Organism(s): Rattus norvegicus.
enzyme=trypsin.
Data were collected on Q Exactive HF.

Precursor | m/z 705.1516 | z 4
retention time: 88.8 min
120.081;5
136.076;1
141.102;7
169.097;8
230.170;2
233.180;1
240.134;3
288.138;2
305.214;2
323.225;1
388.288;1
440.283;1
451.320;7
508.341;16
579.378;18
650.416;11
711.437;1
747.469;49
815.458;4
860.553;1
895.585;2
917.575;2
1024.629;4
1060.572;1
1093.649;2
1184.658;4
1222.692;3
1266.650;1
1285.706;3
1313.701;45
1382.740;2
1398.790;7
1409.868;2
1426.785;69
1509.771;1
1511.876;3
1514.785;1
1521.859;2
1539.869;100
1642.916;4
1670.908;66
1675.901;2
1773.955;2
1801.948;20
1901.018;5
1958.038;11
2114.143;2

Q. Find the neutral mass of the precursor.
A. 2816.577 Da, from (m/z − 1.00728) × 4.

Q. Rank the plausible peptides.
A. [TMTpro]-SK[TMTpro]AEC[Carbamidomethyl]EILMMVGLPAAGK[TMTpro] - 99%

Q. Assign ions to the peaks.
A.
141.10	int. PA-28
169.10	int. PA
240.13	int. PAA
288.14	int. MVG
305.21	tag ion
451.32	y1
508.34	y2
579.38	y3
650.42	y4
747.47	y5
860.55	y6
895.59	b3
917.58	y7
1024.63	b4
1184.66	b5
1285.71	a6
1313.70	b6
1398.79	a7
1426.79	b7
1511.88	a8
1521.86	b8-18
1539.87	b8
1642.92	a9
1670.91	b9
1773.96	a10
1801.95	b10
1901.02	b11
1958.04	b12